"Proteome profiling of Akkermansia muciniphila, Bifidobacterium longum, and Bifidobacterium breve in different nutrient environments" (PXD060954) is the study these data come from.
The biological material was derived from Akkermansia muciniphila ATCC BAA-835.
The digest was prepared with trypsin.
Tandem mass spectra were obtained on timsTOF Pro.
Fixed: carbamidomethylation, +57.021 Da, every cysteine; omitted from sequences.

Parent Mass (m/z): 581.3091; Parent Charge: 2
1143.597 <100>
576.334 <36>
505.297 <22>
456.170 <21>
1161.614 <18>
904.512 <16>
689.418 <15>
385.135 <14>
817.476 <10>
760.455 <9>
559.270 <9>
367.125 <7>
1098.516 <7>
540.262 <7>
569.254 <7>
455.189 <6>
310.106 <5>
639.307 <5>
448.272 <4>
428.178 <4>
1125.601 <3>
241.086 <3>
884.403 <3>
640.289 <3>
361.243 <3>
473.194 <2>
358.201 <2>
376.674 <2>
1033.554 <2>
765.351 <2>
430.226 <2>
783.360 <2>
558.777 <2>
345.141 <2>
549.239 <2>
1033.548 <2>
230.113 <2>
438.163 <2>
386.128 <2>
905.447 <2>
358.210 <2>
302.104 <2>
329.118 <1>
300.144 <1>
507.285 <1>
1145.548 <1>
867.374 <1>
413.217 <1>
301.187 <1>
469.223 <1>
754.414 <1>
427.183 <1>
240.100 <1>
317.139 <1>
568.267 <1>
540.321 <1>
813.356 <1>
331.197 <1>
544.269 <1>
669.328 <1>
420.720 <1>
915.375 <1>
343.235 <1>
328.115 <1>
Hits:
- QESGALAGSTLK (0.99)
PTMs: none
Elemental formula: C48H84N14O19
Calculated mass: 1160.6037 Da
Mass error: -0.1 ppm
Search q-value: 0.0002
Protein match: N-acetylglucosamine-6-phosphate deacetylase (Amuc_0948, B2UQP5)
Protein's organism: Akkermansia muciniphila
Termini: one end was not made by the enzyme
Peak identities:
361.243  y_3
448.272  y_4
505.297  y_5
576.334  y_6
689.418  y_7
760.455  y_8
817.476  y_9
904.512  y_10
1033.554  y_11
345.141  b_3
473.194  b_5
343.235  y_3-H2O
240.100  b_2-H2O
241.086  b_2-NH3
328.115  b_3-NH3
385.135  b_4-NH3
455.189  b_5-H2O
456.170  b_5-NH3
568.267  b_6-H2O
569.254  b_6-NH3
639.307  b_7-H2O
640.289  b_7-NH3
783.360  b_9-H2O
884.403  b_10-H2O
230.113  a_2
317.139  a_3
1161.614  parent